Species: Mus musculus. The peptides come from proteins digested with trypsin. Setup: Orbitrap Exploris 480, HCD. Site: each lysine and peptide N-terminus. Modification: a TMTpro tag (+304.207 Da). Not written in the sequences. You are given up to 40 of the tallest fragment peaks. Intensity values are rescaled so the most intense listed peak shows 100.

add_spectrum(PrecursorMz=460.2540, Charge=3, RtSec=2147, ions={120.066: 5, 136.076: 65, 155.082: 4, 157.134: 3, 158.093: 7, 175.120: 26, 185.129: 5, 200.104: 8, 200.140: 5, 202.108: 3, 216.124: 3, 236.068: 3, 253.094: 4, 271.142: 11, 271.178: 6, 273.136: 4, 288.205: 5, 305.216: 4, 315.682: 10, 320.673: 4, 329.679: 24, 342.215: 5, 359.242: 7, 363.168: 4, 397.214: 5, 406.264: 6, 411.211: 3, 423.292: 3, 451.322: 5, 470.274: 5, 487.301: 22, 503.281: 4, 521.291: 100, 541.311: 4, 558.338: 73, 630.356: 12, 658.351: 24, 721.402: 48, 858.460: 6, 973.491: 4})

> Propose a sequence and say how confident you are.
TDHYAQALR
Confidence: confident, 99%

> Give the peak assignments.
136.076 Imm-Y, 157.134 internal AL-CO, 158.093 y1-NH3+, 175.120 y1+, 185.129 internal AL, 200.104 internal AQ, 253.094 internal DH, 271.142 internal AQA, 271.178 y2-NH3+, 288.205 y2+, 305.216 tag ion, 320.673 b3-H2O++, 329.679 b3++, 342.215 y3-NH3+, 359.242 y3+, 363.168 internal YAQ, 406.264 b1+, 411.211 b4++, 470.274 y4-NH3+, 487.301 y4+, 503.281 b2-H2O+, 521.291 b2+, 541.311 y5-NH3+, 558.338 y5+, 630.356 a3+, 658.351 b3+, 721.402 y6+, 858.460 y7+, 973.491 y8+